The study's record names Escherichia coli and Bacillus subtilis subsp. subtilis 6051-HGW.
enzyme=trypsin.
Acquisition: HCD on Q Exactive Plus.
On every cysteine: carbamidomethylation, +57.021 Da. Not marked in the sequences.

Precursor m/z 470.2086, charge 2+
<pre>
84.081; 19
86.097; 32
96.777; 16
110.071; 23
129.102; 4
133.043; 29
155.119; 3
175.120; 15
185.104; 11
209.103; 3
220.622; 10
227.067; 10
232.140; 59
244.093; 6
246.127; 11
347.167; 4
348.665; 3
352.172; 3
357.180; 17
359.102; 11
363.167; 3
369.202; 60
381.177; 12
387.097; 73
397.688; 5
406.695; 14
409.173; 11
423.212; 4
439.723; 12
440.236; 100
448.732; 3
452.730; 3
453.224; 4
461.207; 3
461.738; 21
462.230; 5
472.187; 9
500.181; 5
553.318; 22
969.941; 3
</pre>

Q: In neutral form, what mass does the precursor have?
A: In daltons, 938.403, from (m/z − 1.00728) × 2.

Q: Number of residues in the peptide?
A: 8 residues long.

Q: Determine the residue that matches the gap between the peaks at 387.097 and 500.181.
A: The observed gap, 113.084, agrees with the residue mass of leucine or isoleucine (L/I), 113.084.

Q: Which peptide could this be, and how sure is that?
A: [Gln->pyro-Glu]-QDCIAHGR
Estimated confidence: firm
Could also be: none close

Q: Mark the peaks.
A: 175.12 -> y1, 232.14 -> y2, 369.20 -> y3, 440.24 -> y4, 220.62 -> y4(2+), 553.32 -> y5, 357.18 -> y6(2+), 227.07 -> b2, 387.10 -> b3, 500.18 -> b4, 352.17 -> y3-NH3, 423.21 -> y4-NH3, 348.67 -> y6-NH3(2+), 359.10 -> a3, 472.19 -> a4, 461.21 -> prec-H2O(2+), 209.10 -> int. AH, 86.10 -> imm L/I, 110.07 -> imm H, 133.04 -> imm C(cam)